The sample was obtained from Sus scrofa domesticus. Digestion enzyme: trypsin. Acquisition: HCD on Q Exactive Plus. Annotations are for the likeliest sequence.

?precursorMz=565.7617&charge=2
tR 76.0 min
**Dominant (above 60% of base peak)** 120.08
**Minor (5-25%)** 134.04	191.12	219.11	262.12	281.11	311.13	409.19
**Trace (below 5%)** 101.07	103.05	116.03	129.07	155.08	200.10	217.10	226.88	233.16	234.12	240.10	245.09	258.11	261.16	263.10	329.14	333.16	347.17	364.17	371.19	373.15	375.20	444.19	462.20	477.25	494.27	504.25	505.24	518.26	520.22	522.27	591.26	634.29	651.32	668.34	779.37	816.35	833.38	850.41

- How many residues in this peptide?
  Residues: 9.

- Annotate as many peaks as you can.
  101.07 imm Q
116.03 y1-H2O
120.08 imm F
134.04 y1
191.12 internal-AF-CO
200.10 internal-QA
219.11 internal-AF
233.16 internal-FL-CO
234.12 a2
240.10 internal-EQ-H2O
245.09 b2-NH3
258.11 internal-EQ
261.16 internal-FL
262.12 b2
263.10 y2-H2O
281.11 y2
311.13 internal-EQA-H2O
329.14 internal-EQA
347.17 internal-QAF
371.19 internal-LEQ
375.20 internal-NFL
409.19 b3
462.20 y4-H2O
494.27 a4
504.25 internal-NFLE
505.24 b4-NH3
518.26 internal-FLEQ
522.27 b4
634.29 b5-NH3
651.32 b5
779.37 b6
833.38 b7-NH3
850.41 b7

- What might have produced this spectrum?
  1. FNFLEQAFD	firm

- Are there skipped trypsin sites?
  It has none.

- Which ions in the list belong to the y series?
  y1 and y2.